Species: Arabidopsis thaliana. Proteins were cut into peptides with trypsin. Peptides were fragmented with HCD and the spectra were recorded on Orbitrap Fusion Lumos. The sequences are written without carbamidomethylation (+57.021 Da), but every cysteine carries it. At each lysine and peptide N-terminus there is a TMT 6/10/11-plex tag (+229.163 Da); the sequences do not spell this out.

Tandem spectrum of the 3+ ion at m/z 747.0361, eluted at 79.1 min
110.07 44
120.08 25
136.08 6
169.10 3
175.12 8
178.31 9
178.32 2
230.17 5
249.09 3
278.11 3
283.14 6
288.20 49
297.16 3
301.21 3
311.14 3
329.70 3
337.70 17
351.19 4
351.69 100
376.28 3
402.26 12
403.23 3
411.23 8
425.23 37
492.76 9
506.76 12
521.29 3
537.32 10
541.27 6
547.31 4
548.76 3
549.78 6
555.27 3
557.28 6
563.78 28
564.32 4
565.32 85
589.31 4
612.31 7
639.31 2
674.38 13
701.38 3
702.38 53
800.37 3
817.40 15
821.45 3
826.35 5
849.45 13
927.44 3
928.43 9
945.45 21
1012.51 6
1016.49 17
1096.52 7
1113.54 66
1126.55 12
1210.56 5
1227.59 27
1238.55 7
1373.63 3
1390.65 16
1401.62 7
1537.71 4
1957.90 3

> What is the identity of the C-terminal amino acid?
It is arginine (R).

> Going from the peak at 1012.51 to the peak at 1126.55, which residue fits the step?
A gap of 114.04 fits asparagine (N), residue mass 114.04.

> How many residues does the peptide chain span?
16 residues.

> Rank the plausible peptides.
ATYHFYNPAQNNWDLR (prob. 99%)

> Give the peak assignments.
110.07: imm H; 120.08: imm F; 136.08: imm Y; 169.10: internal PA; 175.12: y_1; 230.17: tag ion; 278.11: internal YN; 283.14: internal FY-CO; 288.20: y_2; 297.16: internal PAQ; 301.21: b_1; 311.14: internal FY; 351.69: b_4 2+; 402.26: b_2; 403.23: y_3; 425.23: b_5 2+; 506.76: b_6 2+; 537.32: a_3; 547.31: b_3-H2O; 548.76: y_9-NH3 2+; 555.27: b_7-NH3 2+; 557.28: y_9 2+; 563.78: b_7 2+; 565.32: b_3; 589.31: y_4; 612.31: b_8 2+; 639.31: b_9-NH3 2+; 674.38: a_4; 702.38: b_4; 800.37: y_6-NH3; 817.40: y_6; 821.45: a_5; 849.45: b_5; 927.44: y_7-H2O; 928.43: y_7-NH3; 945.45: y_7; 1012.51: b_6; 1016.49: y_8; 1096.52: y_9-NH3; 1113.54: y_9; 1126.55: b_7; 1210.56: y_10-NH3; 1227.59: y_10; 1373.63: y_11-NH3; 1390.65: y_11; 1537.71: y_12

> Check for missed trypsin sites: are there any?
Zero missed sites.

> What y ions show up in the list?
y1, y2, y3, y4, y6, y7, y8, y9, y10, y11 and y12.